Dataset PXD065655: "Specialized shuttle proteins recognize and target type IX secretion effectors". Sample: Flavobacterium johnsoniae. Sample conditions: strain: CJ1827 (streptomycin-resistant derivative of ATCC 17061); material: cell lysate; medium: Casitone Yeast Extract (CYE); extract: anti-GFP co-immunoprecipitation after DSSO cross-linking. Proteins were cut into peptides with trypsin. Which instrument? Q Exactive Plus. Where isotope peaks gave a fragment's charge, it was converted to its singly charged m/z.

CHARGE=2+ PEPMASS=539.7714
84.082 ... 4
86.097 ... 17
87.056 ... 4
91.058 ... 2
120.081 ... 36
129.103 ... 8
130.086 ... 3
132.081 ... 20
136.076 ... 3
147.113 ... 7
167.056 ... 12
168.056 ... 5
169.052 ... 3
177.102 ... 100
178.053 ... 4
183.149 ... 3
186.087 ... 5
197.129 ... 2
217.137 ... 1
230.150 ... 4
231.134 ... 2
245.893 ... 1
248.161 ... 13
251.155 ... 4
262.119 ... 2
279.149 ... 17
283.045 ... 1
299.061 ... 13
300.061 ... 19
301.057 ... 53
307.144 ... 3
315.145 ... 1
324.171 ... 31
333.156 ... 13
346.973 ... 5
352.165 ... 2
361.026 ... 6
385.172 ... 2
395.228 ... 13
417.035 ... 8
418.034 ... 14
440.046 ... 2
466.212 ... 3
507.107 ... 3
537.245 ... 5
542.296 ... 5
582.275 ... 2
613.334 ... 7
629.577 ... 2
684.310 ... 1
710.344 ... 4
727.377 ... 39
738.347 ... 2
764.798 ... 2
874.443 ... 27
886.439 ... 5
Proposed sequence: (cam)-FFNAFFTK (fairly high)
PTMs: carbamidomethylation on the N-terminus
Molecular formula: C55H71N11O12
Calculated monoisotopic mass: 1077.5284 Da
Matched intensity: 59%
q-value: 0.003
Observed mass: 1077.528 Da
Stretches of unproven order: none
Peak identities:
84.082 ... 4 immonium K-NH3
86.097 ... 17 none
87.056 ... 4 immonium N
91.058 ... 2 none
120.081 ... 36 immonium F
129.103 ... 8 y1-H2O
130.086 ... 3 y1-NH3
132.081 ... 20 none
136.076 ... 3 none
147.113 ... 7 y1
167.056 ... 12 none
168.056 ... 5 none
169.052 ... 3 none
177.102 ... 100 a1
178.053 ... 4 none
183.149 ... 3 none
186.087 ... 5 int(NA)
197.129 ... 2 none
217.137 ... 1 none
230.150 ... 4 y2-H2O
231.134 ... 2 y2-NH3
245.893 ... 1 none
248.161 ... 13 y2
251.155 ... 4 none
262.119 ... 2 int(FN)
279.149 ... 17 none
283.045 ... 1 none
299.061 ... 13 none
300.061 ... 19 none
301.057 ... 53 none
307.144 ... 3 none
315.145 ... 1 none
324.171 ... 31 a2
333.156 ... 13 int(FNA)
346.973 ... 5 none
352.165 ... 2 b2
361.026 ... 6 none
385.172 ... 2 none
395.228 ... 13 y3
417.035 ... 8 none
418.034 ... 14 none
440.046 ... 2 none
466.212 ... 3 b3
507.107 ... 3 none
537.245 ... 5 b4
542.296 ... 5 y4
582.275 ... 2 none
613.334 ... 7 y5
629.577 ... 2 none
684.310 ... 1 b5
710.344 ... 4 y6-NH3
727.377 ... 39 y6
738.347 ... 2 none
764.798 ... 2 none
874.443 ... 27 y7
886.439 ... 5 none